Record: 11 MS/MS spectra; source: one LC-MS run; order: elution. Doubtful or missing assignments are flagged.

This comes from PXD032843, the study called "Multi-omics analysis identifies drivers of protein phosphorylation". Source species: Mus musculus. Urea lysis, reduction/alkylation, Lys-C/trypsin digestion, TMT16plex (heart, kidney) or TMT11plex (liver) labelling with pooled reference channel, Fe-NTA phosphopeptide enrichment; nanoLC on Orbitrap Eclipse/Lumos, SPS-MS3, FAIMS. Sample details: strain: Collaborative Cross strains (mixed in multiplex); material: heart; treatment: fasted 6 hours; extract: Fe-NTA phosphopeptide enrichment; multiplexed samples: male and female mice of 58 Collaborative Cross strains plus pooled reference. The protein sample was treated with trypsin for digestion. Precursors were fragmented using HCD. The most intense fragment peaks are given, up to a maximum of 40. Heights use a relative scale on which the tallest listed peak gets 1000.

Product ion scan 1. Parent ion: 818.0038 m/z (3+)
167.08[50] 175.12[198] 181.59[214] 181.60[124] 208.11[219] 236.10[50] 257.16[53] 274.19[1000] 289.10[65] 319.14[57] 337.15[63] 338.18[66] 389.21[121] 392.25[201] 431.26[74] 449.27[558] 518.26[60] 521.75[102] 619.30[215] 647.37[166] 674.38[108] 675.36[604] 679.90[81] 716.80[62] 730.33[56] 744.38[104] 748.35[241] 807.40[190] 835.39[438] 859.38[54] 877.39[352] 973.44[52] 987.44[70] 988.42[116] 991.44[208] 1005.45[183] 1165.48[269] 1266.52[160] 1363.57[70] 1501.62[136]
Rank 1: (+304.21)-SGPQ(+0.98)C(+57.02)S(+79.97)SPTC(+57.02)QEETEDVR
Estimated confidence: probable
Modified residues: a TMTpro tag on the N-terminus, deamidation on Q4, carbamidomethylation on C5, phosphorylation on S6 and carbamidomethylation on C10 | Theoretical neutral mass: 2450.9892 Da | Intensity explained: 80% | Protein match: Palmdelphin (Palmd, Q9JHU2) | Location: 379-396
Ion assignments:
167.08[50](?) 175.12[198](y1) 181.59[214](?) 181.60[124](?) 208.11[219](?) 236.10[50](?) 257.16[53](y2-NH3) 274.19[1000](y2) 289.10[65](int. C(+57.02)Q) 319.14[57](?) 337.15[63](?) 338.18[66](?) 389.21[121](y3) 392.25[201](b1) 431.26[74](b2-H2O) 449.27[558](b2) 518.26[60](y4) 521.75[102](?) 619.30[215](y5) 647.37[166](a4) 674.38[108](?) 675.36[604](b4) 679.90[81](?) 716.80[62](y12-H2O²⁺) 730.33[56](y6-H2O) 744.38[104](?) 748.35[241](y6) 807.40[190](a5) 835.39[438](b5) 859.38[54](y7-H2O) 877.39[352](y7) 973.44[52](?) 987.44[70](y8-H2O) 988.42[116](y8-NH3) 991.44[208](b7-H3PO4) 1005.45[183](y8) 1165.48[269](y9) 1266.52[160](y10) 1363.57[70](y11) 1501.62[136](?)

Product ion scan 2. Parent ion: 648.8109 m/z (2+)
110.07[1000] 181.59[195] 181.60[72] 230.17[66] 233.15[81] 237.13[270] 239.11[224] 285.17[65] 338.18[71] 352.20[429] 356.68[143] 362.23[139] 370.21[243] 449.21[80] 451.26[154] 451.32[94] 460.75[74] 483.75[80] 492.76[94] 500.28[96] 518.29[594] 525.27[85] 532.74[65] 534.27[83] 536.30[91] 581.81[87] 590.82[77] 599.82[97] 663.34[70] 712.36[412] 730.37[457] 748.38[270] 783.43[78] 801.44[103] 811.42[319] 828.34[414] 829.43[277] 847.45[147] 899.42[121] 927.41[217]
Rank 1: (+304.21)-GSS(+79.97)PDVHTL
Estimated confidence: likely
Alternatives: (+304.21)-GS(+79.97)SPDVHTL - unlikely
Too few site-determining ions to place the modification firmly.
Protein match: Caveolae-associated protein 1 (Cavin1, O54724) | Location: 366-374
Ion assignments (top candidate):
110.07[1000](imm. H) 181.59[195](?) 181.60[72](?) 230.17[66](?) 233.15[81](y2) 237.13[270](int. VH) 239.11[224](int. HT) 285.17[65](?) 338.18[71](int. VHT) 352.20[429](y3-H2O) 356.68[143](?) 362.23[139](b1) 370.21[243](y3) 449.21[80](int. PDVH) 451.26[154](y4-H2O) 451.32[94](?) 460.75[74](?) 483.75[80](b7-H3PO4²⁺) 492.76[94](?) 500.28[96](?) 518.29[594](b3-H3PO4) 525.27[85](?) 532.74[65](b7²⁺) 534.27[83](b8-H3PO4²⁺) 536.30[91](?) 581.81[87](?) 590.82[77](?) 599.82[97](p-H3PO4²⁺) 663.34[70](y6-H2O) 712.36[412](?) 730.37[457](b5-H3PO4) 748.38[270](?) 783.43[78](?) 801.44[103](?) 811.42[319](?) 828.34[414](b5) 829.43[277](b6-H3PO4) 847.45[147](?) 899.42[121](a6) 927.41[217](b6)

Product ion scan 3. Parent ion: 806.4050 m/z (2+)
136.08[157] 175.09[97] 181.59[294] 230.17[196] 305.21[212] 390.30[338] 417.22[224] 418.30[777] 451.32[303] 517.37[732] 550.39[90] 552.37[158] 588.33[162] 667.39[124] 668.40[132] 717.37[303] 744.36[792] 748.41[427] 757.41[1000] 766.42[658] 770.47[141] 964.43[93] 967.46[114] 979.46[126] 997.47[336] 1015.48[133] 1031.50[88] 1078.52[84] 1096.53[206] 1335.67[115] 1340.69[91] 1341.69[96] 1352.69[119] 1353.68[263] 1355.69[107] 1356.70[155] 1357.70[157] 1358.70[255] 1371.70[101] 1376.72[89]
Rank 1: (+304.21)-IVPSS(+79.97)PTEQGGR
Estimated confidence: likely
Alternatives: (+304.21)-IVPS(+79.97)SPTEQGGR - unlikely
Too few site-determining ions to place the modification firmly.
Ion assignments (top candidate):
136.08[157](?) 175.09[97](?) 181.59[294](?) 230.17[196](?) 305.21[212](whole tag) 390.30[338](a1) 417.22[224](y4) 418.30[777](b1) 451.32[303](?) 517.37[732](b2) 550.39[90](?) 552.37[158](?) 588.33[162](?) 667.39[124](?) 668.40[132](?) 717.37[303](?) 744.36[792](y7) 748.41[427](?) 757.41[1000](p-H3PO4²⁺) 766.42[658](?) 770.47[141](b5-H3PO4) 964.43[93](?) 967.46[114](?) 979.46[126](?) 997.47[336](y10-H3PO4) 1015.48[133](?) 1031.50[88](?) 1078.52[84](?) 1096.53[206](y11-H3PO4) 1335.67[115](?) 1340.69[91](?) 1341.69[96](?) 1352.69[119](?) 1353.68[263](?) 1355.69[107](?) 1356.70[155](?) 1357.70[157](?) 1358.70[255](?) 1371.70[101](?) 1376.72[89](?)

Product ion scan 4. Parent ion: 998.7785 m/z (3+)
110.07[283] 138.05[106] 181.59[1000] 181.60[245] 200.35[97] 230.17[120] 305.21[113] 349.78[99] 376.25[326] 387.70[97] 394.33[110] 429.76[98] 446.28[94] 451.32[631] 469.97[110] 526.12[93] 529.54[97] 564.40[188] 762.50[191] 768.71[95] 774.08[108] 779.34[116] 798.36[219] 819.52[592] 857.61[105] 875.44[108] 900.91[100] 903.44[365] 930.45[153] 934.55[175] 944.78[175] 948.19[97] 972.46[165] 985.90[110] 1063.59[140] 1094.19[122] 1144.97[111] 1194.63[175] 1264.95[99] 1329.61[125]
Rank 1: (+304.21)-AAS(+79.97)EEEC(+57.02)LEDHEM(+15.99)EDGPTLK(+304.21)
Estimated confidence: likely
Alternatives: (+304.21)-AAS(+79.97)EEEC(+57.02)LEDH(+15.99)EMEDGPTLK(+304.21) - unlikely
Too few site-determining ions to place the modification firmly.
Protein match: Isoform 3 of Titin (Ttn, A2ASS6-3) | Location: 4670-4689
Ion assignments (top candidate):
110.07[283](imm. H) 138.05[106](?) 181.59[1000](?) 181.60[245](?) 200.35[97](?) 230.17[120](?) 305.21[113](whole tag) 349.78[99](?) 376.25[326](b1) 387.70[97](?) 394.33[110](?) 429.76[98](?) 446.28[94](?) 451.32[631](y1) 469.97[110](?) 526.12[93](?) 529.54[97](?) 564.40[188](y2) 762.50[191](y4) 768.71[95](?) 774.08[108](?) 779.34[116](b11-H3PO4²⁺) 798.36[219](?) 819.52[592](y5) 857.61[105](?) 875.44[108](?) 900.91[100](?) 903.44[365](b6-H3PO4) 930.45[153](?) 934.55[175](y6) 944.78[175](?) 948.19[97](?) 972.46[165](?) 985.90[110](?) 1063.59[140](y7) 1094.19[122](?) 1144.97[111](?) 1194.63[175](?) 1264.95[99](?) 1329.61[125](?)

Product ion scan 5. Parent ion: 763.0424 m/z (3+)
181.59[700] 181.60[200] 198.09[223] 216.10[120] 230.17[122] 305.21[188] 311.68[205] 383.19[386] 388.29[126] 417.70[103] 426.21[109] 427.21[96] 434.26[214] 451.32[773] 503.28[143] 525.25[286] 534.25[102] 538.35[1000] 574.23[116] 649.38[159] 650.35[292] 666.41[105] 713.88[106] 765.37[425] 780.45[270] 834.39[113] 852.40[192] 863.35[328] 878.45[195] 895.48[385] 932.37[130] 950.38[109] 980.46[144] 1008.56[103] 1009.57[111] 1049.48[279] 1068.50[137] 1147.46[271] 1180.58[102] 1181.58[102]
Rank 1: (+304.21)-ES(+79.97)FDSQSLIN(+0.98)NQSK(+304.21) with an M+1 precursor
Estimated confidence: probable
Modified residues: a TMTpro tag on the N-terminus, phosphorylation on S2, deamidation on N10 and a TMTpro tag on K14 | Theoretical neutral mass: 2285.1074 Da | Intensity explained: 66% | Protein match: Sorbin and SH3 domain containing 2 (Sorbs2, D3Z0N2) | Location: 40-53
Ion assignments:
181.59[700](?) 181.60[200](?) 198.09[223](int. SQ-H2O) 216.10[120](int. SQ) 230.17[122](?) 305.21[188](whole tag) 311.68[205](?) 383.19[386](?) 388.29[126](?) 417.70[103](?) 426.21[109](?) 427.21[96](?) 434.26[214](b1) 451.32[773](y1) 503.28[143](b2-H3PO4) 525.25[286](?) 534.25[102](?) 538.35[1000](y2) 574.23[116](?) 649.38[159](y3-NH3) 650.35[292](b3-H3PO4) 666.41[105](y3) 713.88[106](?) 765.37[425](b4-H3PO4) 780.45[270](y4) 834.39[113](?) 852.40[192](b5-H3PO4) 863.35[328](b4) 878.45[195](y5-NH3) 895.48[385](y5) 932.37[130](b5-H2O) 950.38[109](b5) 980.46[144](b6-H3PO4) 1008.56[103](y6) 1009.57[111](y6 iso1) 1049.48[279](?) 1068.50[137](?) 1147.46[271](b7-H2O) 1180.58[102](b8-H3PO4) 1181.58[102](b8-H3PO4 iso1)

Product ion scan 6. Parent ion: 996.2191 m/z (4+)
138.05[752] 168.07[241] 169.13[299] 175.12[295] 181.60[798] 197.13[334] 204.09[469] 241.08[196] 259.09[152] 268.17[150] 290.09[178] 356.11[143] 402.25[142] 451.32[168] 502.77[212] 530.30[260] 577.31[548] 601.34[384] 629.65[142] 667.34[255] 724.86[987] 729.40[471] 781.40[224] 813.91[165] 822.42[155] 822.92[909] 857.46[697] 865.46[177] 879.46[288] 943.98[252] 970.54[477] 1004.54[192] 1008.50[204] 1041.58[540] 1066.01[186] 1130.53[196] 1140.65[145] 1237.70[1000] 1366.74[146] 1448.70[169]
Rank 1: (+304.21)-RGN(+0.98)NSAVGSNADLT(+79.97)IEEDEEEEPVALQQAQQVR
Estimated confidence: possible
Alternatives: (+304.21)-RGNN(+0.98)SAVGSNADLT(+79.97)IEEDEEEEPVALQQAQQVR - possible
Protein match: Caveolae-associated protein 2 (Cavin2, Q63918) | Location: 355-387
Ion assignments (top candidate):
138.05[752](?) 168.07[241](?) 169.13[299](int. PV-CO) 175.12[295](y1) 181.60[798](?) 197.13[334](int. PV) 204.09[469](?) 241.08[196](int. EE-H2O) 259.09[152](int. EE) 268.17[150](int. PVA) 290.09[178](?) 356.11[143](?) 402.25[142](y3) 451.32[168](?) 502.77[212](b7²⁺) 530.30[260](y4) 577.31[548](?) 601.34[384](y5) 629.65[142](?) 667.34[255](b11²⁺) 724.86[987](b12²⁺) 729.40[471](y6) 781.40[224](b13²⁺) 813.91[165](?) 822.42[155](?) 822.92[909](b14-H3PO4²⁺) 857.46[697](y7) 865.46[177](?) 879.46[288](b15-H3PO4²⁺) 943.98[252](b16-H3PO4²⁺) 970.54[477](y8) 1004.54[192](b7) 1008.50[204](b17-H3PO4²⁺) 1041.58[540](y9) 1066.01[186](b18-H3PO4²⁺) 1130.53[196](b19-H3PO4²⁺) 1140.65[145](y10) 1237.70[1000](y11) 1366.74[146](y12) 1448.70[169](b12)

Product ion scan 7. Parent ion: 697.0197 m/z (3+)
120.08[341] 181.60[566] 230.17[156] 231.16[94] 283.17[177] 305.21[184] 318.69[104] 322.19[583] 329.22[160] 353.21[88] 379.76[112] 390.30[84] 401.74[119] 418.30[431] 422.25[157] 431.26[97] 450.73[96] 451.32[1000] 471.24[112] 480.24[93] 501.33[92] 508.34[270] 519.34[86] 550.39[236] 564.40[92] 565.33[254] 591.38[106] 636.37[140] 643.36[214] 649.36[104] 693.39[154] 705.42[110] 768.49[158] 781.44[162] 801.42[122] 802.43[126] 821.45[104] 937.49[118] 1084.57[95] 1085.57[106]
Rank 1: (+304.21)-LTFDSSFSPNT(+79.97)GK(+304.21)
Estimated confidence: confident
Modified residues: a TMTpro tag on the N-terminus, phosphorylation on T11 and a TMTpro tag on K13 | Theoretical neutral mass: 2088.0426 Da | Intensity explained: 43% | Protein match: Non-selective voltage-gated ion channel VDAC1 (Vdac1, Q60932) | Location: 110-122
Ion assignments:
120.08[341](imm. F) 181.60[566](?) 230.17[156](?) 231.16[94](?) 283.17[177](?) 305.21[184](whole tag) 318.69[104](?) 322.19[583](?) 329.22[160](?) 353.21[88](y4-H3PO4²⁺) 379.76[112](?) 390.30[84](a1) 401.74[119](y5-H3PO4²⁺) 418.30[431](b1) 422.25[157](?) 431.26[97](?) 450.73[96](y5²⁺) 451.32[1000](y1) 471.24[112](?) 480.24[93](?) 501.33[92](b2-H2O) 508.34[270](y2) 519.34[86](b2) 550.39[236](?) 564.40[92](?) 565.33[254](?) 591.38[106](y3-H3PO4) 636.37[140](?) 643.36[214](?) 649.36[104](?) 693.39[154](?) 705.42[110](y4-H3PO4) 768.49[158](?) 781.44[162](b4) 801.42[122](?) 802.43[126](?) 821.45[104](?) 937.49[118](b6-H2O) 1084.57[95](?) 1085.57[106](?)

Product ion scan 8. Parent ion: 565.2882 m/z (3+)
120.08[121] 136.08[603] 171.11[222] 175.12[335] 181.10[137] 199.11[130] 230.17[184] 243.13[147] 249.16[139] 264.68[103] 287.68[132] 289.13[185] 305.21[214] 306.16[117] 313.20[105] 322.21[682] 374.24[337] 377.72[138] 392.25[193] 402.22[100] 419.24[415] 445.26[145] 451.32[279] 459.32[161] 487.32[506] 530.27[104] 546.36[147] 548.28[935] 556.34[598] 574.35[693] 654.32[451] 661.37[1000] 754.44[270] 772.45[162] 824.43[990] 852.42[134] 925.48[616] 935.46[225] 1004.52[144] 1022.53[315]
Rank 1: (+304.21)-S(+79.97)LSPTYIELMR
Estimated confidence: likely
Alternatives: (+304.21)-SLS(+79.97)PTYIELMR - unlikely
Too few site-determining ions to place the modification firmly.
Protein match: Titin (Ttn, A2ASS6) | Location: 34063-34073
Ion assignments (top candidate):
120.08[121](?) 136.08[603](imm. Y) 171.11[222](int. PT-CO) 175.12[335](y1) 181.10[137](int. PT-H2O) 199.11[130](int. PT) 230.17[184](?) 243.13[147](int. IE) 249.16[139](?) 264.68[103](?) 287.68[132](?) 289.13[185](y2-NH3) 305.21[214](whole tag) 306.16[117](y2) 313.20[105](?) 322.21[682](?) 374.24[337](?) 377.72[138](?) 392.25[193](?) 402.22[100](y3-NH3) 419.24[415](y3) 445.26[145](?) 451.32[279](?) 459.32[161](?) 487.32[506](b2-H3PO4) 530.27[104](y4-H2O) 546.36[147](?) 548.28[935](y4) 556.34[598](?) 574.35[693](b3-H3PO4) 654.32[451](b3-H2O) 661.37[1000](y5) 754.44[270](?) 772.45[162](b5-H3PO4) 824.43[990](y6) 852.42[134](b5-H2O) 925.48[616](y7) 935.46[225](?) 1004.52[144](y8-H2O) 1022.53[315](y8)

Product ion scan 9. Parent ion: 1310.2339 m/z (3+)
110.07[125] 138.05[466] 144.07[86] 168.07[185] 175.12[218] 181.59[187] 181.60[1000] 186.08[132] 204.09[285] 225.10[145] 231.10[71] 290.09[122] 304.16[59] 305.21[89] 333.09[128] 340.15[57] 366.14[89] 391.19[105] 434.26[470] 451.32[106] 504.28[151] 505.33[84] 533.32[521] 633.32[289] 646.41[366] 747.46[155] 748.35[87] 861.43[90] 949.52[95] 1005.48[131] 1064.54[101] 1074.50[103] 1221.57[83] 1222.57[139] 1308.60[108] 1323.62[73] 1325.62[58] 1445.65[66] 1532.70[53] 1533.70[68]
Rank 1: (+304.21)-EVITSDDGSDC(+57.02)GDATELDISHSFS(+79.97)GSLDELSER with an M+1 precursor
Estimated confidence: probable
Modified residues: a TMTpro tag on the N-terminus, carbamidomethylation on C11 and phosphorylation on S24 | Theoretical neutral mass: 3926.6850 Da | Intensity explained: 60%
Ion assignments:
110.07[125](imm. H) 138.05[466](?) 144.07[86](?) 168.07[185](?) 175.12[218](y1) 181.59[187](?) 181.60[1000](?) 186.08[132](?) 204.09[285](?) 225.10[145](int. SH) 231.10[71](int. TE) 290.09[122](?) 304.16[59](y2) 305.21[89](whole tag) 333.09[128](int. DC(+57.02)G) 340.15[57](?) 366.14[89](?) 391.19[105](y3) 434.26[470](b1) 451.32[106](?) 504.28[151](y4) 505.33[84](a2) 533.32[521](b2) 633.32[289](y5) 646.41[366](b3) 747.46[155](b4) 748.35[87](y6) 861.43[90](y7) 949.52[95](b6) 1005.48[131](y9) 1064.54[101](b7) 1074.50[103](y10-H3PO4) 1221.57[83](y11-H3PO4) 1222.57[139](y11-H3PO4 iso1) 1308.60[108](y12-H3PO4) 1323.62[73](b10) 1325.62[58](?) 1445.65[66](y13-H3PO4) 1532.70[53](y14-H3PO4) 1533.70[68](y14-H3PO4 iso1)

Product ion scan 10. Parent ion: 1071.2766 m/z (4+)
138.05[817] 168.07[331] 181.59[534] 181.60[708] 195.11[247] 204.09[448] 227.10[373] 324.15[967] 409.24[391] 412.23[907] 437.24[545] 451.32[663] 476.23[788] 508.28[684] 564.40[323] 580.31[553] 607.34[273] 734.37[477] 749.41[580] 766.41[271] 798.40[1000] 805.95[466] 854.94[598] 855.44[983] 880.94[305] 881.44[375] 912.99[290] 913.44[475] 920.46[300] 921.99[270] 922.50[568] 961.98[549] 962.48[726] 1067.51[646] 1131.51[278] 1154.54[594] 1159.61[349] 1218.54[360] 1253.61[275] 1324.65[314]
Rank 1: (+304.21)-GAFADRPAS(+79.97)PIQIMTVSTSAAPPEIAVSPDSQEVPM(+15.99)GR with an M+1 precursor
Estimated confidence: probable
Modified residues: a TMTpro tag on the N-terminus, phosphorylation on S9 and oxidation on M36 | Theoretical neutral mass: 4280.0819 Da | Intensity explained: 70% | Protein match: Filamin-A-interacting protein 1 (Filip1, Q9CS72) | Location: 997-1034
Ion assignments:
138.05[817](?) 168.07[331](?) 181.59[534](?) 181.60[708](?) 195.11[247](?) 204.09[448](?) 227.10[373](?) 324.15[967](int. PPE) 409.24[391](?) 412.23[907](y4-CH4SO) 437.24[545](int. PPEI) 451.32[663](?) 476.23[788](y4) 508.28[684](int. PPEIA) 564.40[323](?) 580.31[553](b9-H3PO4²⁺) 607.34[273](int. PPEIAV) 734.37[477](b11²⁺) 749.41[580](b12-H3PO4²⁺) 766.41[271](b5) 798.40[1000](b12²⁺) 805.95[466](b13-H3PO4²⁺) 854.94[598](b13²⁺) 855.44[983](b13²⁺ iso1) 880.94[305](?) 881.44[375](?) 912.99[290](?) 913.44[475](?) 920.46[300](b14²⁺) 921.99[270](b15-H3PO4²⁺) 922.50[568](b6) 961.98[549](b15-H2O²⁺) 962.48[726](b15-H2O²⁺ iso1) 1067.51[646](y10-CH4SO) 1131.51[278](y10) 1154.54[594](y11-CH4SO) 1159.61[349](b9-H3PO4) 1218.54[360](y11) 1253.61[275](y12-CH4SO) 1324.65[314](y13-CH4SO)

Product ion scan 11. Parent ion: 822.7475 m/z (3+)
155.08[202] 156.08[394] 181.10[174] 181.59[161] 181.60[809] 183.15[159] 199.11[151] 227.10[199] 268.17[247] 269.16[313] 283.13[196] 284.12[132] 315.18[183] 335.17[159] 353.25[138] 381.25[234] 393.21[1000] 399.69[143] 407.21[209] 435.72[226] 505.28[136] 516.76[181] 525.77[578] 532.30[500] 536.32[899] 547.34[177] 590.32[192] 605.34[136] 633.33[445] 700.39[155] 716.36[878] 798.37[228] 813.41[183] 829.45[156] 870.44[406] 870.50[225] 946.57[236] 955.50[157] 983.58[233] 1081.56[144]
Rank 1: (+304.21)-GGGGGGS(+79.97)PGPTAGPEPLSLPGILH
Estimated confidence: probable
Modified residues: a TMTpro tag on the N-terminus and phosphorylation on S7 | Theoretical neutral mass: 2465.2276 Da | Intensity explained: 35% | Protein match: Striatin-4 (Strn4, P58404) | Location: 47-70
Ion assignments:
155.08[202](?) 156.08[394](y1) 181.10[174](?) 181.59[161](?) 181.60[809](?) 183.15[159](?) 199.11[151](?) 227.10[199](?) 268.17[247](int. LPG) 269.16[313](y2) 283.13[196](?) 284.12[132](int. GPE) 315.18[183](?) 335.17[159](?) 353.25[138](?) 381.25[234](int. LPGI) 393.21[1000](?) 399.69[143](?) 407.21[209](?) 435.72[226](?) 505.28[136](?) 516.76[181](?) 525.77[578](?) 532.30[500](?) 536.32[899](y5) 547.34[177](?) 590.32[192](b5) 605.34[136](?) 633.33[445](?) 700.39[155](?) 716.36[878](b7-H3PO4) 798.37[228](?) 813.41[183](b8-H3PO4) 829.45[156](?) 870.44[406](b9-H3PO4) 870.50[225](?) 946.57[236](y9) 955.50[157](?) 983.58[233](?) 1081.56[144](?)